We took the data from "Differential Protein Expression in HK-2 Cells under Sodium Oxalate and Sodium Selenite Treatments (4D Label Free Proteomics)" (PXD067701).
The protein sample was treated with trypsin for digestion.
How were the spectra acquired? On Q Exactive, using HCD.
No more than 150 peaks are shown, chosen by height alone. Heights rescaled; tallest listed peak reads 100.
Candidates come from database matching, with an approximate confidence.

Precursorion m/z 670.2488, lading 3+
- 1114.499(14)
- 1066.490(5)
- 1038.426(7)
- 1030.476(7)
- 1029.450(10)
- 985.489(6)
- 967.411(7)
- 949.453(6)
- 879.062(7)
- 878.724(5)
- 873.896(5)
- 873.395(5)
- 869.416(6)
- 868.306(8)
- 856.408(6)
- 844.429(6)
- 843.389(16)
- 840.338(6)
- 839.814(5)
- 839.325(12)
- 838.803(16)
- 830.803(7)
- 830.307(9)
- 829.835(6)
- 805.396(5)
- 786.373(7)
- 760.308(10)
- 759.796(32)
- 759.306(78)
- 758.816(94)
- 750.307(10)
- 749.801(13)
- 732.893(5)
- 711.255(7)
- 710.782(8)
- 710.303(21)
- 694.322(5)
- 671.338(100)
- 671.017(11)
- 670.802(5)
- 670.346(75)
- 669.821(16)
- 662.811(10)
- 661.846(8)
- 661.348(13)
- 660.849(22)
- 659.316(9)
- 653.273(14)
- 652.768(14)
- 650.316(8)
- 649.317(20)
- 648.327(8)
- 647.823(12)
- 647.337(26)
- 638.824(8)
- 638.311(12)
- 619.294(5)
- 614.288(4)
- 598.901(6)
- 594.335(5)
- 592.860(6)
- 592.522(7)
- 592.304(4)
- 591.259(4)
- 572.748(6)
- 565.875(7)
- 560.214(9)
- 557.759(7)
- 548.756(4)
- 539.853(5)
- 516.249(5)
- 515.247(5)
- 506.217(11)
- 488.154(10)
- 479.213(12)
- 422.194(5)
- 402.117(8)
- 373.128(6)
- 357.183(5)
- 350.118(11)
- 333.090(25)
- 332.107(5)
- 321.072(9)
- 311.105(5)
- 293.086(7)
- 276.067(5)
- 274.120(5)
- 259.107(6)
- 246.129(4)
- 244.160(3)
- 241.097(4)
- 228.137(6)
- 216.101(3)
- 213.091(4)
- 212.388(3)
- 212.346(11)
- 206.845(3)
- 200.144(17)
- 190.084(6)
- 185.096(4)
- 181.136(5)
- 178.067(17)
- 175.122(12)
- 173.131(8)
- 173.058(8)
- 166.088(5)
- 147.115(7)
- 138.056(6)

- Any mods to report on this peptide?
  Yes, specifically carbamidomethylation on C3, carbamidomethylation on C4, carbamidomethylation on C7 and carbamidomethylation on C17.

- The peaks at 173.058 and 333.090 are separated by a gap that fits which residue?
  It works out to 160.032, which fits cysteine (C) with carbamidomethylation (residue mass 160.031).

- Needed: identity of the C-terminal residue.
  R, that is, arginine.

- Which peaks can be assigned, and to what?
  175.122,y1 +R
479.213,y4 +GSC[Carbamidomethyl]
649.317,y6 +GI
786.373,y7 +H
843.389,y8 +G
422.194,y8(2+)
1029.450,y10 +GE
572.748,y11(2+) +D
652.768,y12(2+) +C[Carbamidomethyl]
758.816,y14(2+) +PD
838.803,y15(2+) +C[Carbamidomethyl]
173.058,b2 +GD
333.090,b3 +C[Carbamidomethyl]
506.217,y10-H2O(2+)
749.801,y14-H2O(2+)
830.307,y15-NH3(2+)
650.316,y6 iso1
653.273,y12(2+) iso1
750.307,y14-H2O(2+) iso1
830.803,y15-NH3(2+) iso1

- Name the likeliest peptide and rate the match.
  #1 GDC[Carbamidomethyl]C[Carbamidomethyl]PDC[Carbamidomethyl]DGEGHGIGSC[Carbamidomethyl]R | 99%